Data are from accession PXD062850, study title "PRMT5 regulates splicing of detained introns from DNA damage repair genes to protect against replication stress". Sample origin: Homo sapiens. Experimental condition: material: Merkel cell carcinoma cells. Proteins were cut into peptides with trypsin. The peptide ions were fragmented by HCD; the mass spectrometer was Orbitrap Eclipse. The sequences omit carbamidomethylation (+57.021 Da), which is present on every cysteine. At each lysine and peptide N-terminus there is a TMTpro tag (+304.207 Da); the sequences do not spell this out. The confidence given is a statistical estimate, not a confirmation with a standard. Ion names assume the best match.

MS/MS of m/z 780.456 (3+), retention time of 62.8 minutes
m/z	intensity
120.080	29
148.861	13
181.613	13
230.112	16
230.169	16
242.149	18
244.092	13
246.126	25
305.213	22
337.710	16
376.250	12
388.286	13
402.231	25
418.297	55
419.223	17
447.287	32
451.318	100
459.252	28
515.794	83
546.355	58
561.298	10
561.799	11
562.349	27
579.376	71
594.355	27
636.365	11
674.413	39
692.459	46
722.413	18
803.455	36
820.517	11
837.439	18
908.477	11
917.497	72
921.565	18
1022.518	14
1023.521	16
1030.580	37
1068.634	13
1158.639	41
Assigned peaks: 120.080 is immonium F, 230.112 is int TQ, 242.149 is int LQ, 244.092 is int EN, 305.213 is whole tag, 418.297 is b1, 451.318 is y1, 546.355 is b2, 562.349 is y2-NH3, 579.376 is y2, 674.413 is b3, 692.459 is y3, 803.455 is b4, 820.517 is y4, 917.497 is b5, 921.565 is y5, 1030.580 is b6, 1068.634 is y6, 1158.639 is b7
Shortlist:
1. LQQENLQIFTQLQK [very high]
Modifications: only the fixed ones
Molecular formula: C93[13C]14H177N23[15N]4O30
Calculated mass: 2338.3506 Da
Explained intensity: 63%
Bond coverage: 13 of 13
Precursor neutral mass: 2338.346 Da
Order taken from the database: none